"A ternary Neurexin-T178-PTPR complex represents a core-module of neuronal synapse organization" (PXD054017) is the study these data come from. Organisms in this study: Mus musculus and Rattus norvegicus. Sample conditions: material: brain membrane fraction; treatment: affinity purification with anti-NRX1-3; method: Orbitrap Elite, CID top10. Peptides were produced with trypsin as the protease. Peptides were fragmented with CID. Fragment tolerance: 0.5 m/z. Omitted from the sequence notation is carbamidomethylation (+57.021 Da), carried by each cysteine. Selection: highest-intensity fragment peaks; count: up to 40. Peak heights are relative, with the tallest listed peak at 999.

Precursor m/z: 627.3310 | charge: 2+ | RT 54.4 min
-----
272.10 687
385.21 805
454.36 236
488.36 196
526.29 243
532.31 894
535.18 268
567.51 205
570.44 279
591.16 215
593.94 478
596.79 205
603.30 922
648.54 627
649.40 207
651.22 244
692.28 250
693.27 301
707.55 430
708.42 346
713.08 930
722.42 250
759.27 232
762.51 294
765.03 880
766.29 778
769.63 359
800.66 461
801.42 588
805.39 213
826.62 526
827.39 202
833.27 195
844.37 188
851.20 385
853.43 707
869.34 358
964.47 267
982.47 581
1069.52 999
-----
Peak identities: 385.21 (y3 +LPR); 532.31 (y4 +F); 603.30 (y5 +A); 766.29 (y6 +Y); 853.43 (y7 +S); 982.47 (y8 +E); 1069.52 (y9 +S); 535.18 (y9++); 651.22 (b6); 722.42 (b7 +A); 869.34 (b8 +F); 526.29 (y9-H2O++); 272.10 (y2 or b3); 964.47 (b9-H2O or y8-H2O)
Call: AISESYAFLPR
Match confidence: high, 99%
Runners-up: none in contention
Molecular formula: C58H88N14O17
Precursor error: +1.8 ppm
Share of listed intensity explained: 46%
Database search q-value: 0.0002
Residues the ladder does not order: A1-I2, L9-R11